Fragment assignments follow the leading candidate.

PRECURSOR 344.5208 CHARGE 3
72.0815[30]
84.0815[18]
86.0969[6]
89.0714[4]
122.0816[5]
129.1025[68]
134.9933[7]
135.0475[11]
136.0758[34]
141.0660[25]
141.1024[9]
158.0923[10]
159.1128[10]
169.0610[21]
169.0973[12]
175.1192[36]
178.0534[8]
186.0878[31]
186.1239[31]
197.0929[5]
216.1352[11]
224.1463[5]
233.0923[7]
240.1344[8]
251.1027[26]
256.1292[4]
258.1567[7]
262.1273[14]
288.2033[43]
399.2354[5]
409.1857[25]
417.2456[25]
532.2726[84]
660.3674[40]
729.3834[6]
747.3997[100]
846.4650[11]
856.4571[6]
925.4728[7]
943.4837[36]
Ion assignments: 175.1192 = y1; 288.2033 = y2; 417.2456 = y3; 532.2726 = y4; 660.3674 = y5; 747.3997 = y6; 846.4650 = y7; 186.0878 = b2; 399.2354 = y3-H2O; 729.3834 = y6-H2O; 943.4837 = y8-NH3; 169.0610 = b2-NH3; 158.0923 = a2; 216.1352 = int(SK); 72.0815 = imm. V; 84.0815 = imm. K-NH3; 86.0969 = imm. L/I
Top candidate: ANVSKDELR [0.99]
Mods: none; Molecular formula: C42H74N14O16; Calculated monoisotopic mass: 1030.5407 Da; Cleavages seen: 7 of 8; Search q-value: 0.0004; From protein: Small ribosomal subunit protein eS24A (RPS24A, P0CX31); Species: Saccharomyces cerevisiae

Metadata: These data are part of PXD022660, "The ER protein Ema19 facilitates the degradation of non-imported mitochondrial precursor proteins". Species listed for the study: Chlamydomonas reinhardtii and Saccharomyces cerevisiae. The sample: material: cell lysate; medium: full medium with 2% glucose; extract: GFP-Trap co-immunoprecipitation, on-bead tryptic digest. The enzyme used for digestion was trypsin. The instrument used was Q Exactive HF. The software merged each recognised isotope cluster into one peak at charge 1.